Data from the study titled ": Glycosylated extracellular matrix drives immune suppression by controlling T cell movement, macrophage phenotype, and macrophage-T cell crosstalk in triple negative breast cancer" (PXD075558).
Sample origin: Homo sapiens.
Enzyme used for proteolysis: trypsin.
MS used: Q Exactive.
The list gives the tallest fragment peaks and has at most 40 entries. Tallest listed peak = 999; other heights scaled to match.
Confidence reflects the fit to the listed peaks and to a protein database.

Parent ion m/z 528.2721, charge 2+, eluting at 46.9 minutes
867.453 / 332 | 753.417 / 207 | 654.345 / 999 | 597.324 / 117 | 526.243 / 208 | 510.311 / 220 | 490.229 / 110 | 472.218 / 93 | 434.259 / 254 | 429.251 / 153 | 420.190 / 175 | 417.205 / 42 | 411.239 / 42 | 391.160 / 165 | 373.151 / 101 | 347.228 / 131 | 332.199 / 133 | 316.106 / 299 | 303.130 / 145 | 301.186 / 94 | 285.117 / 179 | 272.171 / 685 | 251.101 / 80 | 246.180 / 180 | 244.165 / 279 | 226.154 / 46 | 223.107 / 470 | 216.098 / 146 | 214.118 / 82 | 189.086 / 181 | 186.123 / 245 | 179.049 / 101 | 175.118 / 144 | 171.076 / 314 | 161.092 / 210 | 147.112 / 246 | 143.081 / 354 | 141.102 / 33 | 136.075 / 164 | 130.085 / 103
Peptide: STNVGYSTVK, 99%
Modifications: none; Chemical formula: C45H74N12O17; Calculated monoisotopic mass: 1054.5295 Da; Error: +0.1 ppm; Explained intensity: 58%; Bond coverage: 8 of 9; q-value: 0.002; Source protein: Keratin, type II cytoskeletal 79 (KRT79, Q5XKE5); Observed mass: 1054.530 Da; Order not fixed by the main ion series: S1-T2
Fragment annotation:
147.11: y1
246.18: y2
347.23: y3
434.26: y4
597.32: y5
654.35: y6
753.42: y7
867.45: y8
189.09: b2
303.13: b3
130.09: y1-NH3
171.08: b2-H2O
285.12: b3-H2O
161.09: a2
186.12: int NV-CO
214.12: int NV
216.10: int TN
223.11: int YS-CO
251.10: int YS
136.08: imm Y